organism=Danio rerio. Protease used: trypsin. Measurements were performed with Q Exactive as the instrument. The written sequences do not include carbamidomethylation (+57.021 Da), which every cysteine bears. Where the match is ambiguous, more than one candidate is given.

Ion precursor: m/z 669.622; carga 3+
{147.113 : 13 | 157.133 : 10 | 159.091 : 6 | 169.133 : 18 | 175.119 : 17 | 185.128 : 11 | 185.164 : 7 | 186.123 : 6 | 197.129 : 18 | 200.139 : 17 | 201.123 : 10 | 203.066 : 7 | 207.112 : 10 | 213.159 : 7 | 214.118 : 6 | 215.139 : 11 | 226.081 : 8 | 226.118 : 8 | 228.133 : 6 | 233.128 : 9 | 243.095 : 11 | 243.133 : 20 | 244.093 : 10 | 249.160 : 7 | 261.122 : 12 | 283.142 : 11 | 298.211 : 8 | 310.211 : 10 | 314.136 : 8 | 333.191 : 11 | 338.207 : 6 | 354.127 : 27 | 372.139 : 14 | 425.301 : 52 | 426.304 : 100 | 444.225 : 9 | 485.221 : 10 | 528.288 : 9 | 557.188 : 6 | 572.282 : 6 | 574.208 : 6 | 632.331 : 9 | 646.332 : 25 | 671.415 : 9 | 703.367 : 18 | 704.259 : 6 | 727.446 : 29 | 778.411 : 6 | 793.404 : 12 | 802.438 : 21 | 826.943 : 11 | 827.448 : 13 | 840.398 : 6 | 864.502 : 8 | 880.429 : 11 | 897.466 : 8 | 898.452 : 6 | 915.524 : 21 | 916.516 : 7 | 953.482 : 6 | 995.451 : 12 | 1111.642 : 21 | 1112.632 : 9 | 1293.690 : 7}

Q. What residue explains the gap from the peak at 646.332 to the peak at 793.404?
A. Gap: 147.072 | Match: phenylalanine (F) | Residue mass: 147.068

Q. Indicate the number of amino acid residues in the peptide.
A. It contains 16 residues.

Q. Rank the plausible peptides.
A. SDNQEFYQDSFGQQWK
Probability correct: 0.99

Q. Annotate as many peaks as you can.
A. y1 = 147.113 | Imm-W = 159.091 | b2 = 203.066 | y2 = 333.191 | y3-NH3 = 444.225 | b5-NH3 = 557.188 | y4-NH3 = 572.282 | b5 = 574.208 | y5 = 646.332 | y6 = 793.404 | y7 = 880.429 | y8 = 995.451

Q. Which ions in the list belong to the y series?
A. y1, y2, y5, y6, y7 and y8.

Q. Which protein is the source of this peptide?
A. Heterogeneous nuclear ribonucleoprotein Q (syncrip, Q6NUZ3), residues 615 to 630.